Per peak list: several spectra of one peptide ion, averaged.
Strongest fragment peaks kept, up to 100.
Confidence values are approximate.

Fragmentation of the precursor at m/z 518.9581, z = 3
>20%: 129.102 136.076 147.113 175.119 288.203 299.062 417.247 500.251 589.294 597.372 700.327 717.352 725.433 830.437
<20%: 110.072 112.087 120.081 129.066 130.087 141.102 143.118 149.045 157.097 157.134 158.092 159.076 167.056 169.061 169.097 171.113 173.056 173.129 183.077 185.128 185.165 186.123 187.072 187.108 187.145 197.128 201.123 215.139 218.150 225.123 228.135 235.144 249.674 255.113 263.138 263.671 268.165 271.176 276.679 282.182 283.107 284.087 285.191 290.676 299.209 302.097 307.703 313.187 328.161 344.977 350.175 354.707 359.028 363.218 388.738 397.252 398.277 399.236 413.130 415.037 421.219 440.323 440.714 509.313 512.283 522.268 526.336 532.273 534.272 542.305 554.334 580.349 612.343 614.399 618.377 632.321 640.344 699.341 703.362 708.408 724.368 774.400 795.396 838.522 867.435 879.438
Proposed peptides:
* (cam)-LKVQAQIQGDEIR (80%)
* LK(cam)VQAQIQGDEIR (15%)
Source protein: Nucleotide-binding protein YajQ (yajQ, P0A8E7)
Taxon: Escherichia coli
Fragment matches under the best match: y1 at 175.119, y2 at 288.203, y3 at 417.247, y4 at 532.273, y5 at 589.294, y6 at 717.352, y7 at 830.437, b1 at 171.113, b2 at 299.209, b3 at 398.277, b4 at 526.336, b4^2+ at 263.671, b5 at 597.372, b6 at 725.433, b6^2+ at 363.218, b7 at 838.522, y1-NH3 at 158.092, y2-NH3 at 271.176, y3-H2O at 399.236, y6-H2O at 699.341, y6-NH3 at 700.327, y6-H2O^2+ at 350.175, b2-NH3 at 282.182, b2-H2O^2+ at 141.102, b4-NH3 at 509.313, b5-NH3 at 580.349, b5-NH3^2+ at 290.676, b6-NH3 at 708.408, b6-NH3^2+ at 354.707, a1 at 143.118, GD internal at 173.056, VQ internal at 228.135, GDE-H2O internal at 284.087, GDE internal at 302.097, AQI internal at 313.187, QAQ internal at 328.161, imm(R-NH3) at 112.087

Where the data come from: Biological source: Escherichia coli. Note that fragmentation was by HCD.